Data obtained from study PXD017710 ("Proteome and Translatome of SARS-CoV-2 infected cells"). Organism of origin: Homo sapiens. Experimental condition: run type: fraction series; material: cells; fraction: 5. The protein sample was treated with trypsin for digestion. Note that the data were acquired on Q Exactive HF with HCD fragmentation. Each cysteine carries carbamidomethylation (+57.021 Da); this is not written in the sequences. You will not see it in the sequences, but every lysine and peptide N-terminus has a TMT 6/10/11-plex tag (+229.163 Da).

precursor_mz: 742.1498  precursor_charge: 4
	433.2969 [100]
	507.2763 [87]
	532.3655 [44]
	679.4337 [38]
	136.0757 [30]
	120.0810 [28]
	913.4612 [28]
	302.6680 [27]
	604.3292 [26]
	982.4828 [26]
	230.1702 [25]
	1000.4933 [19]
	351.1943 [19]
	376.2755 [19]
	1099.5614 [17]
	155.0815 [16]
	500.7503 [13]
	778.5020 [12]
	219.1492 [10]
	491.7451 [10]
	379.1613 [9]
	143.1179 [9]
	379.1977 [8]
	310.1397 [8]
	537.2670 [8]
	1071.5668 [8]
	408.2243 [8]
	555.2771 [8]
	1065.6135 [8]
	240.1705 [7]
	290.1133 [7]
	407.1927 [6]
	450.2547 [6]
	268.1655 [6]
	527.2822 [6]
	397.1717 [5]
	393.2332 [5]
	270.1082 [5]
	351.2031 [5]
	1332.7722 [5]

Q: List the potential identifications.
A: YGGPPPDSVYSGVQPGIGTEVFVGK (confidence 99%)

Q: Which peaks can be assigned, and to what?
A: 376.2755 y1, 433.2969 y2, 532.3655 y3, 679.4337 y4, 778.5020 y5, 1065.6135 y8, 1332.7722 y11, 393.2332 b1, 450.2547 b2, 507.2763 b3, 604.3292 b4, 913.4612 b7, 1000.4933 b8, 1099.5614 b9, 982.4828 b8-18, 1071.5668 a9, 155.0815 int(GP), 268.1655 int(PGI), 310.1397 int(PPD), 397.1717 int(PPDS), 407.1927 int(PPPD), 555.2771 int(PGIGTE), 120.0810 immonium F, 136.0757 immonium Y, 230.1702 cleaved tag